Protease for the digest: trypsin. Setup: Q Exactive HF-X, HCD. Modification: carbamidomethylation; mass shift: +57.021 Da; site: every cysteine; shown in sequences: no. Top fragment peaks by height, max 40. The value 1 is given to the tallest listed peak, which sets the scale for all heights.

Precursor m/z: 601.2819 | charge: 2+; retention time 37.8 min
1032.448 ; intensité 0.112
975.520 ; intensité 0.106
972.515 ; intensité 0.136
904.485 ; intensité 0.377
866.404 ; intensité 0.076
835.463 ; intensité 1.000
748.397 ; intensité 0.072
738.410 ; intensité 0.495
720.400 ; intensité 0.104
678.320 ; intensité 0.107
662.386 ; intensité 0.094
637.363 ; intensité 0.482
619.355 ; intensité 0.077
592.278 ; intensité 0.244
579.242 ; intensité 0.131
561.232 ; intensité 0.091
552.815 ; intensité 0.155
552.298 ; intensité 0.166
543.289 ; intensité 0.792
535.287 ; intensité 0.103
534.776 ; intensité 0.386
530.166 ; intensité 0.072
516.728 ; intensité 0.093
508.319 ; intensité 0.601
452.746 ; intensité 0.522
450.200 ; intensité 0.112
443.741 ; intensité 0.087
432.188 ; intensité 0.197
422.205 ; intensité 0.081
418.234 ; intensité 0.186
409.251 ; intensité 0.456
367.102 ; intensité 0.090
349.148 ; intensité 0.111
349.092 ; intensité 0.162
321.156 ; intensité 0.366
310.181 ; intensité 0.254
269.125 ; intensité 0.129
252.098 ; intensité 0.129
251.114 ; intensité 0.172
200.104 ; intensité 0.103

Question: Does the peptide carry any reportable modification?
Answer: Yes. To report: phosphorylation on S3 and a heavy SILAC label on R10.

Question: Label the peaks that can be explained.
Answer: 200.10 b2 | 269.13 b3-98 | 310.18 y2 | 349.09 b3-18 | 367.10 b3 | 409.25 y3 | 418.23 y7(2+) | 452.75 y8-98(2+) | 508.32 y4 | 552.30 precursor-98(2+) | 592.28 precursor-18(2+) | 619.36 y5-18 | 637.36 y5 | 720.40 y6-18 | 738.41 y6 | 835.46 y7 | 904.49 y8-98 | 975.52 y9-98

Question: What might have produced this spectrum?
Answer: QAS[Phospho]PTEVVER[Label:13C(6)] 99%